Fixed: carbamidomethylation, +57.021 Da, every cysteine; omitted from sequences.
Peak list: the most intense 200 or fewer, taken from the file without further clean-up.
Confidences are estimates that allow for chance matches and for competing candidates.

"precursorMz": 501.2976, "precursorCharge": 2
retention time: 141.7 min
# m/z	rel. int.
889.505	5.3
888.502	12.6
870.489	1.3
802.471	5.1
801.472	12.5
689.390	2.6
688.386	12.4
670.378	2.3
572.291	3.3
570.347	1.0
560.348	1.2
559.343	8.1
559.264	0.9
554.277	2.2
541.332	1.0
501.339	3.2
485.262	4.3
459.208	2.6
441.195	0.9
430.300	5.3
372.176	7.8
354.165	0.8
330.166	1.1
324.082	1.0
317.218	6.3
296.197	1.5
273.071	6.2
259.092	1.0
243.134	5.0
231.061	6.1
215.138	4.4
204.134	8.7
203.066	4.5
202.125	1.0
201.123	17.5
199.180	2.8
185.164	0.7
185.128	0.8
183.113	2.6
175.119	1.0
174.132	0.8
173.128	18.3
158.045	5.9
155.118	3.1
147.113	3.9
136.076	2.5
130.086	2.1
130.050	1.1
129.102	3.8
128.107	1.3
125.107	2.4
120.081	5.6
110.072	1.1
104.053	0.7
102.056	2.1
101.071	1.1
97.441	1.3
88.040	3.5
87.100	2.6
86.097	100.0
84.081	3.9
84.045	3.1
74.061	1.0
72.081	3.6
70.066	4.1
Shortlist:
  LSLEELLGK (prob. 0.99)
Calculated monoisotopic mass: 1000.5805 Da
Precursor mass error: +0.2 ppm
Matched intensity: 81%
Bonds covered: 8 of 8
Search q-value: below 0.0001
Source protein: Inactive dipeptidyl peptidase 10 (Dpp10, Q6NXK7)
Position in protein: 70-78
Taxon: Mus musculus
Precursor neutral mass: 1000.581 Da
Stretches of unproven order: none
Explained peaks: imm(L/I) at 86.097, a2 at 173.128, b2 at 201.123, y8 at 888.502, y7 at 801.472, y6 at 688.386, y2 at 204.134, y5 at 559.343, int LEE at 372.176, y3 at 317.218, y8 13C at 889.505, y4 at 430.300, y7 13C at 802.471, int LE at 243.134, int LE-CO at 215.138, int LEEL at 485.262, y1 at 147.113, imm(K-NH3) at 84.081, y1-H2O at 129.102, b5 at 572.291, imm(E-H2O) at 84.045, b2-H2O at 183.113, imm(L/I) 13C at 87.100, int SLEE at 459.208, y6 13C at 689.390, y6-H2O at 670.378, b5-H2O at 554.277, y1-NH3 at 130.086, imm(E) at 102.056, b3-H2O at 296.197, y8-H2O at 870.489, y5 13C at 560.348, int SLE at 330.166, int EE at 259.092, y5-H2O at 541.332, b2 13C at 202.125, int LEE-H2O at 354.165, a2 13C at 174.132

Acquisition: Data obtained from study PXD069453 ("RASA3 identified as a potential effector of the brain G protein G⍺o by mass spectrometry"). Sample origin: Mus musculus. Digestion: trypsin. Spectra were acquired on Q Exactive Plus.